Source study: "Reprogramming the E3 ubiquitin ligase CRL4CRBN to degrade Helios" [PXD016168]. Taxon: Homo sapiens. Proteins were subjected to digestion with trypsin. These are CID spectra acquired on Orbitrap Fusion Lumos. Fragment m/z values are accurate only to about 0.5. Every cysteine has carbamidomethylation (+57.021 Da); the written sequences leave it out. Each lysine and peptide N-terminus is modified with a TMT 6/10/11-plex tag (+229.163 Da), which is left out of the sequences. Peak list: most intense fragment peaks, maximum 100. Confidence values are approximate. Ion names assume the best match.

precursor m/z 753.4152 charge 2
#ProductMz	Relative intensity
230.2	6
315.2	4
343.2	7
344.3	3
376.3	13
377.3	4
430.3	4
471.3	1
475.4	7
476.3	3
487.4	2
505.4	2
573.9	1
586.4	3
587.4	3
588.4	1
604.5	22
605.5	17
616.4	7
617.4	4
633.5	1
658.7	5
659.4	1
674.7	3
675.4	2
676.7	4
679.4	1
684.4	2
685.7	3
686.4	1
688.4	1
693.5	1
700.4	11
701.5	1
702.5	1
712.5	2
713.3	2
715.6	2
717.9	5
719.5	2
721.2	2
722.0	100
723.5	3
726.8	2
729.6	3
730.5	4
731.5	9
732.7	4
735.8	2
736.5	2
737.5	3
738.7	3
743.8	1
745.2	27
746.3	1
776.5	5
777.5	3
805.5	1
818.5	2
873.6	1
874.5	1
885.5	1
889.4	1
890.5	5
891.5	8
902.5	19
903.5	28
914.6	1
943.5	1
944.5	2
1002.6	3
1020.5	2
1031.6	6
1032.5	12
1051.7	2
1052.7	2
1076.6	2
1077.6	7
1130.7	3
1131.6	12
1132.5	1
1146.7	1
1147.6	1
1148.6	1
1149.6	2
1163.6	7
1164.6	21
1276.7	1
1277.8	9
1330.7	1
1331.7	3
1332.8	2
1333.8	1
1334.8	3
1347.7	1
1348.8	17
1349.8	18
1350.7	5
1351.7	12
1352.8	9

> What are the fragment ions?
y1 = 376.3, y2 = 475.4, y3 = 604.5, y5 = 776.5, y6 = 890.5, y8 = 1076.6, y9 = 1163.6, b1 = 343.2, b2 = 430.3, b4 = 616.4, b5 = 730.5, b7 = 902.5, b8 = 1031.6, b9 = 1130.7, y3-H2O = 586.4, b5-H2O = 712.5, a1 = 315.2, parent-NH3++ = 745.2, y1 13C = 377.3, y2 13C = 476.3

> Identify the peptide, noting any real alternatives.
- LSGENGDEVK (confident, 99%)

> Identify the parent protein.
Cytochrome c oxidase assembly factor 1 homolog (COA1, Q9GZY4), residues 135 to 144.

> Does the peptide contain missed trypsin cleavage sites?
Missed sites: 0.

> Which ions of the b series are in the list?
b1, b2, b4, b5, b7, b8 and b9.

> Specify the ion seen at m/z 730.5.
Ion b5 is the peak at m/z 730.5: the first 5 residues (LSGEN), charge 1+.